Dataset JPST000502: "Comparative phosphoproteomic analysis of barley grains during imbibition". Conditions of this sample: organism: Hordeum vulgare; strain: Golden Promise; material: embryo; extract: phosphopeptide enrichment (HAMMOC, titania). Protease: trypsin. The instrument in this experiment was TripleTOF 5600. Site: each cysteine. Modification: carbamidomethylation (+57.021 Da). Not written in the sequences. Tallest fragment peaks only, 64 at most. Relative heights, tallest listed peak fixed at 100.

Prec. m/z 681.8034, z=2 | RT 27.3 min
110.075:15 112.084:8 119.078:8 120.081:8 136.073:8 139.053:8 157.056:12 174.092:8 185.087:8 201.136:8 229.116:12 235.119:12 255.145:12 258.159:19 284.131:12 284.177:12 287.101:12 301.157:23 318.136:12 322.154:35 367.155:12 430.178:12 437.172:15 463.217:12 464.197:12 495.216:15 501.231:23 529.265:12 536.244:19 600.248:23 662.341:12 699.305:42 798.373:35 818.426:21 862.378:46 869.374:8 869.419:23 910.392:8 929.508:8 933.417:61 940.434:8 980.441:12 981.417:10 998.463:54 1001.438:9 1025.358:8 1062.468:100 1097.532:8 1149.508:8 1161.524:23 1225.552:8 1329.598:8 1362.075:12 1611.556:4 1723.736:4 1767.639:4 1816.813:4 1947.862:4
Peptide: NSVEAYVYDM(ox)R
How sure: almost certain
Modified residues: oxidation on M10; Molecular formula: C58H87N15O21S; Cleavages seen: 7 of 10; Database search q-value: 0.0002; Neutral mass: 1361.592 Da; Stretches of unproven order: N1-S2, Y8-D9, M10-R11
Identified fragments:
110.075:15 [?] 112.084:8 [?] 119.078:8 [?] 120.081:8 [?] 136.073:8 [Imm-Y] 139.053:8 [?] 157.056:12 [?] 174.092:8 [?] 185.087:8 [?] 201.136:8 [?] 229.116:12 [?] 235.119:12 [?] 255.145:12 [?] 258.159:19 [y2-CH4SO+] 284.131:12 [?] 284.177:12 [?] 287.101:12 [?] 301.157:23 [?] 318.136:12 [?] 322.154:35 [y2+] 367.155:12 [?] 430.178:12 [?] 437.172:15 [?] 463.217:12 [internal VEAY] 464.197:12 [?] 495.216:15 [?] 501.231:23 [b5+] 529.265:12 [?] 536.244:19 [y4-CH4SO+] 600.248:23 [y4+] 662.341:12 [?] 699.305:42 [y5+] 798.373:35 [?] 818.426:21 [?] 862.378:46 [y6+] 869.374:8 [?] 869.419:23 [y7-CH4SO+] 910.392:8 [?] 929.508:8 [?] 933.417:61 [y7+] 940.434:8 [?] 980.441:12 [?] 981.417:10 [?] 998.463:54 [y8-CH4SO+] 1001.438:9 [?] 1025.358:8 [?] 1062.468:100 [y8+] 1097.532:8 [y9-CH4SO+] 1149.508:8 [?] 1161.524:23 [y9+] 1225.552:8 [?] 1329.598:8 [?] 1362.075:12 [?] 1611.556:4 [?] 1723.736:4 [?] 1767.639:4 [?] 1816.813:4 [?] 1947.862:4 [?]